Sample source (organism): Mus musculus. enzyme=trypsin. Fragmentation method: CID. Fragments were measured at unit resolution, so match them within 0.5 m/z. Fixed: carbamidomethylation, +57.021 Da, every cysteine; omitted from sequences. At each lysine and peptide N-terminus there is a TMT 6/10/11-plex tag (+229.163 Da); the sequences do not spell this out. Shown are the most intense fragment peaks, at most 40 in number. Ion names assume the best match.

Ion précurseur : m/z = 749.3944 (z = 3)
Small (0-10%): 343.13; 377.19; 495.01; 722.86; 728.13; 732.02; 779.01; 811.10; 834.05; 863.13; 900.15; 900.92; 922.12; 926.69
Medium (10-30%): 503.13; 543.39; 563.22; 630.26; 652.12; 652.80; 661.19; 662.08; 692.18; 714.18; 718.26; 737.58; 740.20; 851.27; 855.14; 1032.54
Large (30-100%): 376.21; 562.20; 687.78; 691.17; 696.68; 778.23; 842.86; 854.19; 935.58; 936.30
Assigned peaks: 376.21 = y1 +K, 562.20 = y2 +W, 691.17 = y3 +E, 854.19 = y4 +Y, 343.13 = b1 +I, 543.39 = b3 +SL, 630.26 = b4 +S, 1032.54 = b8, 661.19 = b11(2+) +SDS, 696.68 = b12(2+) +A, 778.23 = b13(2+) +Y, 842.86 = b14(2+) +E, 935.58 = b15(2+) +W, 687.78 = b12-18(2+), 834.05 = b14-18(2+), 377.19 = y1 iso1, 563.22 = y2 iso1, 692.18 = y3 iso1, 855.14 = y4 iso1
Peptide call: ISLSPFSASDSAYEWK (99%)
Monoisotopic mass: 2245.1672 Da; Error: -2.6 ppm; Backbone bonds with an ion: 9 of 15; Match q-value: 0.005; Protein: Endoribonuclease Dicer (Dicer1, Q8R418); Protein's organism: Mus musculus; Precursor neutral mass: 2245.161 Da